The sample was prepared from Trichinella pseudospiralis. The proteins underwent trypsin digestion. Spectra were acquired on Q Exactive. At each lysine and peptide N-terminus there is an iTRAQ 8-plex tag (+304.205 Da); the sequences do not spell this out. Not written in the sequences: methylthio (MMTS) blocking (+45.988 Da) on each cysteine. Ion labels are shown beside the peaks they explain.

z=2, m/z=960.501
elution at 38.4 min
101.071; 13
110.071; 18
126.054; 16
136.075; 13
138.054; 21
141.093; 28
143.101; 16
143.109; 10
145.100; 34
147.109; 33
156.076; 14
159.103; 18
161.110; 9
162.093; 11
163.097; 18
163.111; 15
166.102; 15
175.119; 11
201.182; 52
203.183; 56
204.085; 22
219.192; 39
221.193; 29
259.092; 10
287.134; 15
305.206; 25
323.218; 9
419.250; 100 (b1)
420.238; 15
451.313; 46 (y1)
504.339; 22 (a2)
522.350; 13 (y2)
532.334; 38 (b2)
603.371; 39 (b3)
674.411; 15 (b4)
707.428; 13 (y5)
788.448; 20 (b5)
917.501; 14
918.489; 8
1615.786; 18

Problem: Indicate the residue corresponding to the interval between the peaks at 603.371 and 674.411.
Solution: For a gap of 71.040, the match is alanine (A), with residue mass 71.037.

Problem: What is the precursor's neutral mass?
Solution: Neutral mass: 1918.987 Da; formula: (m/z − 1.00728) × 2.

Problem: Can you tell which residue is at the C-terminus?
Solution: K = lysine.

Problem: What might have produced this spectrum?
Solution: NIAANECFGGAAK (0.99)

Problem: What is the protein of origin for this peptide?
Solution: Snake venom 5'-nucleotidase (T4D_16498, A0A0V1FTI9), residues 571 to 583; it is shared, with other genes numbering 3.

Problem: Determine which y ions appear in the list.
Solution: y1, y2 and y5.

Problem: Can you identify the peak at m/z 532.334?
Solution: You are looking at b2 at m/z 532.334, which corresponds to the first 2 residues (NI), charge 1+.